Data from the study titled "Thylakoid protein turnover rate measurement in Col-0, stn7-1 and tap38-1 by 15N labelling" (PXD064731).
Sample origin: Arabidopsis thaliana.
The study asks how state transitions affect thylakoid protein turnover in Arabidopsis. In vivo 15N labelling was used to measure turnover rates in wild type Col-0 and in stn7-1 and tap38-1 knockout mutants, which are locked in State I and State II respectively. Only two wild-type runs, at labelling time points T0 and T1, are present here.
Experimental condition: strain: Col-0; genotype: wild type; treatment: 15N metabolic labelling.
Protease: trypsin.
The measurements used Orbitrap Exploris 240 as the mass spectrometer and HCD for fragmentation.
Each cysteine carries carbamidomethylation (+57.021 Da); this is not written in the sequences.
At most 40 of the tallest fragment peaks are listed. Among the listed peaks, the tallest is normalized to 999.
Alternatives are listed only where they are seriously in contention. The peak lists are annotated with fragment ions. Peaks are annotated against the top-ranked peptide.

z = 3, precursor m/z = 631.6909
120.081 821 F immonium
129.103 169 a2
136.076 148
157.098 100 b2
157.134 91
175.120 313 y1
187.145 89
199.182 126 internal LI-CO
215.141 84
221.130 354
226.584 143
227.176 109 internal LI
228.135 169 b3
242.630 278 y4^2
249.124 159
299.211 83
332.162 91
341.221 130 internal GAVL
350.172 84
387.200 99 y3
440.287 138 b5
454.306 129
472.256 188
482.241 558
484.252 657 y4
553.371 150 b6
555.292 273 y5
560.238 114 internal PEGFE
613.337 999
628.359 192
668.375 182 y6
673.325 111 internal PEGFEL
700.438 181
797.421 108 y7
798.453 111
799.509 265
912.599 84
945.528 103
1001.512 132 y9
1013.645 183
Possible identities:
  VGAVLILPEGFELAPPDR (98%)
PTMs: none
Chemical formula: C88H141N21O25
Bonds covered: 11 of 17
Neutral mass: 1892.051 Da